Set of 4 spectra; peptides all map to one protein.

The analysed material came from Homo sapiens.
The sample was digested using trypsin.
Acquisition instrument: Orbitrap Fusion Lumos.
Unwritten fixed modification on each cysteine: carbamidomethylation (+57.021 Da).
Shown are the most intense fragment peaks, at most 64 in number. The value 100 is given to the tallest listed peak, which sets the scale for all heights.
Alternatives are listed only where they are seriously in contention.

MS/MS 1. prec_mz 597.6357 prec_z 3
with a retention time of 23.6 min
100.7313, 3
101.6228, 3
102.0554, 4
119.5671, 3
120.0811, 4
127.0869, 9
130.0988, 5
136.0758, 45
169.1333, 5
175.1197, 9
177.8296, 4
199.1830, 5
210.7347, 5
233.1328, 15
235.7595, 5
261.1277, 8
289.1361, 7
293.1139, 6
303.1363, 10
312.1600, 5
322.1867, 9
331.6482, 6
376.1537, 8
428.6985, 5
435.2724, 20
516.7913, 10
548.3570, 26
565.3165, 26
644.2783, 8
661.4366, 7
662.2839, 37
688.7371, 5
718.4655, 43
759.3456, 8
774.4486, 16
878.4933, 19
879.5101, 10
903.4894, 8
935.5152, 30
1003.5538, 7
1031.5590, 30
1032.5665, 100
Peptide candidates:
  M[+15.9949]LDTQGPPGCGLLLFR, 99%
Marked peaks:
175.12  y1+
322.19  y2+
435.27  y3+
548.36  y4+
661.44  y5+
718.47  y6+
878.49  y7+
935.52  y8+
1032.57  y9+
516.79  y9++
565.32  y10++
261.13  b2+
376.15  b3+
662.28  b6+
759.35  b7+
644.28  b6-H2O+
233.13  a2+
120.08  immonium F

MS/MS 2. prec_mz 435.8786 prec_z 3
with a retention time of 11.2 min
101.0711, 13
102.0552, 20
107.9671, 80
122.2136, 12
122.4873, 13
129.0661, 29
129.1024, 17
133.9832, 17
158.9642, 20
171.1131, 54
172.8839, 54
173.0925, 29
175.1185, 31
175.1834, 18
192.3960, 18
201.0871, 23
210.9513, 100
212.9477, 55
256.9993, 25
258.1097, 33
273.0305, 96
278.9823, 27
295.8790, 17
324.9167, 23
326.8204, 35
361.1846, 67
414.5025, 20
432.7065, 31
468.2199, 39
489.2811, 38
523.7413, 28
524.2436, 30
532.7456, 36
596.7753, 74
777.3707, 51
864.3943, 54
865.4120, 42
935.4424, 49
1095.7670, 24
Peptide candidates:
  LGAEASCQKGER, 99%
Marked peaks:
175.12  y1+
361.18  y3+
489.28  y4+
777.37  y6+
864.39  y7+
432.71  y7++
935.44  y8+
468.22  y8++
532.75  y9++
596.78  y11++
171.11  b2+
523.74  y9-H2O++
258.11  internal-GAE
101.07  immonium Q
102.06  immonium E
524.24  y9-H2O++ isotope

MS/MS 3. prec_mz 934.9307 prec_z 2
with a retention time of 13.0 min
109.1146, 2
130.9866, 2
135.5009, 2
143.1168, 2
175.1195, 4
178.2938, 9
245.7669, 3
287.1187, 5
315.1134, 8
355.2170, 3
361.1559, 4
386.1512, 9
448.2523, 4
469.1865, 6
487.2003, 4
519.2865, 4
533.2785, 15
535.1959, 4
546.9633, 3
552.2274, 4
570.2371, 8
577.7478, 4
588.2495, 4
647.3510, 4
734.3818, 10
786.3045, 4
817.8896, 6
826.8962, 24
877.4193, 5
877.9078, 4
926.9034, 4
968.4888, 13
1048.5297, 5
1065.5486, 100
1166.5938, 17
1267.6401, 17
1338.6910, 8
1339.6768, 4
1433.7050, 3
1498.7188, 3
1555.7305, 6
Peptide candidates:
  DTPGCATTPPHSQASSVR, 99%
Marked peaks:
175.12  y1+
448.25  y4+
519.29  y5+
647.35  y6+
734.38  y7+
968.49  y9+
1065.55  y10+
533.28  y10++
1166.59  y11+
1267.64  y12+
1338.69  y13+
1498.72  y14+
1555.73  y15+
826.90  y16++
877.42  y17++
1048.53  y10-NH3+
817.89  y16-H2O++
786.30  b8-H2O+
315.11  internal-PGC
386.15  internal-PGCA
487.20  internal-PGCAT
588.25  internal-PGCATT

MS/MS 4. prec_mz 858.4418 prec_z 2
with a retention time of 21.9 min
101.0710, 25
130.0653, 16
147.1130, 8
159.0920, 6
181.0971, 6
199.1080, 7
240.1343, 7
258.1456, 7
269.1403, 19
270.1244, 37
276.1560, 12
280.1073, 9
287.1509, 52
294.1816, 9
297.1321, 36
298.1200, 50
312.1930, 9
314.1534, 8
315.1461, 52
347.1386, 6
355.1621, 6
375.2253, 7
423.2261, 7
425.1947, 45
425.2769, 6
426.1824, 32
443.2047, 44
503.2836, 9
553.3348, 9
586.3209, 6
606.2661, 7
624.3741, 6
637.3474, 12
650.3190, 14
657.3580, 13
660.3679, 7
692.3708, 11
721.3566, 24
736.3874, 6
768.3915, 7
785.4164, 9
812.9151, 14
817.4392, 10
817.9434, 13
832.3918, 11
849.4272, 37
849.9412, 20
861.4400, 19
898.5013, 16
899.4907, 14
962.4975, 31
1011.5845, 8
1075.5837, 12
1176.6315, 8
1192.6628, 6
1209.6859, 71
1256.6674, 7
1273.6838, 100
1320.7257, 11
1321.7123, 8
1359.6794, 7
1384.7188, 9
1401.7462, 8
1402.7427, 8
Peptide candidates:
  QWQPTLLQAM[+15.9949]QVEK, 99%
Marked peaks:
147.11  y1+
276.16  y2+
375.23  y3+
503.28  y4+
650.32  y5+
721.36  y6+
962.50  y8+
1075.58  y9+
1176.63  y10+
1273.68  y11+
637.35  y11++
1401.75  y12+
315.15  b2+
443.20  b3+
258.15  y2-H2O+
586.32  y5-CH4SO+
657.36  y6-CH4SO+
832.39  y7-NH3+
898.50  y8-CH4SO+
1011.58  y9-CH4SO+
1209.69  y11-CH4SO+
1256.67  y11-NH3+
1384.72  y12-NH3+
692.37  y12-H2O++
785.42  y13-H2O++
297.13  b2-H2O+
298.12  b2-NH3+
425.19  b3-H2O+
426.18  b3-NH3+
101.07  a1+
287.15  a2+
181.10  internal-PT-H2O
199.11  internal-PT
294.18  internal-PTL-H2O
312.19  internal-PTL
347.14  internal-QAM[+15.9949]
425.28  internal-PTLL
553.33  internal-PTLLQ
624.37  internal-PTLLQA
159.09  immonium W
1402.74  y12+ isotope

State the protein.
TATA box-binding protein-associated factor RNA polymerase I subunit C (TAF1C, Q15572).

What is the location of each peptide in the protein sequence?
QWQPTLLQAMQVEK (324-337), MLDTQGPPGCGLLLFR (410-425), LGAEASCQKGER (426-437), DTPGCATTPPHSQASSVR (827-844).

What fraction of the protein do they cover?
The peptides include 60 of the 869 residues of the protein (7%).